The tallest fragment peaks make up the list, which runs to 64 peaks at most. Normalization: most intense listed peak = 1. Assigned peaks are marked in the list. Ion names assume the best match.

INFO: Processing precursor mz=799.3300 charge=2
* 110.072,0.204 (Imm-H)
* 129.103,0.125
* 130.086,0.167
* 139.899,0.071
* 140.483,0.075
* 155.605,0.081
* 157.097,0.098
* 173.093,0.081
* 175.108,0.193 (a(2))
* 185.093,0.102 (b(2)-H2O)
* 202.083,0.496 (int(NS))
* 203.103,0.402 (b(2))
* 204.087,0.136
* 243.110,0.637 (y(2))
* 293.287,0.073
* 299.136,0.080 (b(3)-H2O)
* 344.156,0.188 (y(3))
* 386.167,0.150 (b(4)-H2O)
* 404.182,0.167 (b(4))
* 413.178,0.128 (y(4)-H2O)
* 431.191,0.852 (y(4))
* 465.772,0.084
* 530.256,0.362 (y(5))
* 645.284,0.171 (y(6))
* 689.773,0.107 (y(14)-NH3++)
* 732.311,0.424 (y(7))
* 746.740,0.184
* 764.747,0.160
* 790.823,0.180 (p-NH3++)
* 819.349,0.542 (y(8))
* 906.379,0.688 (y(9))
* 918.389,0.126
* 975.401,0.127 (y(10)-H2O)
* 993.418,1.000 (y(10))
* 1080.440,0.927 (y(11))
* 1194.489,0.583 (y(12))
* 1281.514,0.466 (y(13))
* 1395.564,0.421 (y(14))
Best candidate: TTNSNSSSSSDVSTHS [good]
Modifications: none
Matched intensity: 87%
Protein's organism: Homo sapiens
Residues the ladder does not order: H15-S16

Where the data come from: Biological source: Homo sapiens. Sample details: material: glioblastoma cell line cells. Tandem mass spectra were obtained by HCD.